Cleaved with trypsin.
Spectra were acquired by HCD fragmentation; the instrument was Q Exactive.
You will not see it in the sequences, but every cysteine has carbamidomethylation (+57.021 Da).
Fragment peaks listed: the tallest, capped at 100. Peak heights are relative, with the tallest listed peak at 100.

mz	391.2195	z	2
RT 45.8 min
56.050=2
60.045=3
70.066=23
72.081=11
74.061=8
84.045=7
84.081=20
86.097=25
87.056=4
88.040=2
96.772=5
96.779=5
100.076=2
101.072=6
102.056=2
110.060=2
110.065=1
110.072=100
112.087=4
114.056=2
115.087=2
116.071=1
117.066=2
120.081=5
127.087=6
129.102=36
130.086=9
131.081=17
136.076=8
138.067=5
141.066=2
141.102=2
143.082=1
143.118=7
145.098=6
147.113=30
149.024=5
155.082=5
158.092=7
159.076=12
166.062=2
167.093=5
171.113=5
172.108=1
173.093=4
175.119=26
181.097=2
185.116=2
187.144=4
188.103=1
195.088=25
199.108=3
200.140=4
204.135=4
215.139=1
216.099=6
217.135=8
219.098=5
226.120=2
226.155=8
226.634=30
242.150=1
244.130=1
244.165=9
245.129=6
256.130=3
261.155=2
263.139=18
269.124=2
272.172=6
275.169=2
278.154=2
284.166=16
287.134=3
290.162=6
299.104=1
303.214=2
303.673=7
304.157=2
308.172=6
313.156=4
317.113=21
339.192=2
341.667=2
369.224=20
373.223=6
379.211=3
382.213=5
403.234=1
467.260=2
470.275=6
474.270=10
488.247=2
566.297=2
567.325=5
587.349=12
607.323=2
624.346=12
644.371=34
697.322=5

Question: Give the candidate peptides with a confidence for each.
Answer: HGIAVER
Match confidence: 0.99
Next best: none found

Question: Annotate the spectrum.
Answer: 175.119: y1 | 304.157: y2 | 403.234: y3 | 474.270: y4 | 587.349: y5 | 644.371: y6 | 195.088: b2 | 308.172: b3 | 379.211: b4 | 607.323: b6 | 158.092: y1-NH3 | 287.134: y2-NH3 | 290.162: b3-H2O | 167.093: a2 | 382.213: prec-H2O^2+ | 242.150: int GIA | 72.081: immonium V | 84.045: immonium E-H2O | 86.097: immonium L/I | 102.056: immonium E | 110.072: immonium H | 112.087: immonium R-NH3

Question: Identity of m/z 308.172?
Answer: Ion b3 is the peak at m/z 308.172: the first 3 residues (HGI), charge 1+.

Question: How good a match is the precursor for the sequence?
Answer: The computed m/z is 391.2194; the error is therefore +0.3 ppm.